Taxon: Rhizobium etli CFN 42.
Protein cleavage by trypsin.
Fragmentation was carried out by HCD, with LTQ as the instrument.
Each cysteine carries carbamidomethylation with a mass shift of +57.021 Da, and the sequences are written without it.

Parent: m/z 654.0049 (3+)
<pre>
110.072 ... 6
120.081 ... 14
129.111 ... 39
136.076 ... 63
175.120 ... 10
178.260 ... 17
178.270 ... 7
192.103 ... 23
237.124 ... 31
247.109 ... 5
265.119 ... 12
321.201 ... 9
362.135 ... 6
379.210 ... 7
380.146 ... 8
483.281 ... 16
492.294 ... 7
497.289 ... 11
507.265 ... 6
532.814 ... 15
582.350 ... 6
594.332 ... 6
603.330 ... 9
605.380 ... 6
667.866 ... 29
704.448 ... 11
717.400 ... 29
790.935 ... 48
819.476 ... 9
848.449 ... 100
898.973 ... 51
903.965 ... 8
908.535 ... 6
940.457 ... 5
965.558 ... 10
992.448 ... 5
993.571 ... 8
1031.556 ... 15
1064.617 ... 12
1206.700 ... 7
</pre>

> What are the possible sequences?
YTDFVFRPDDVLLFGR
Conf.: 0.99

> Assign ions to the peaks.
immonium F 120.081 | immonium Y 136.076 | y1 175.120 | a2 237.124 | b2-H2O 247.109 | b2 265.119 | b3-H2O 362.135 | y3 379.210 | b3 380.146 | y4 492.294 | y10²⁺ 594.332 | y5 605.380 | y11²⁺ 667.866 | y6 704.448 | y12²⁺ 717.400 | y13²⁺ 790.935 | y7 819.476 | y14²⁺ 848.449 | y15²⁺ 898.973 | y9 1031.556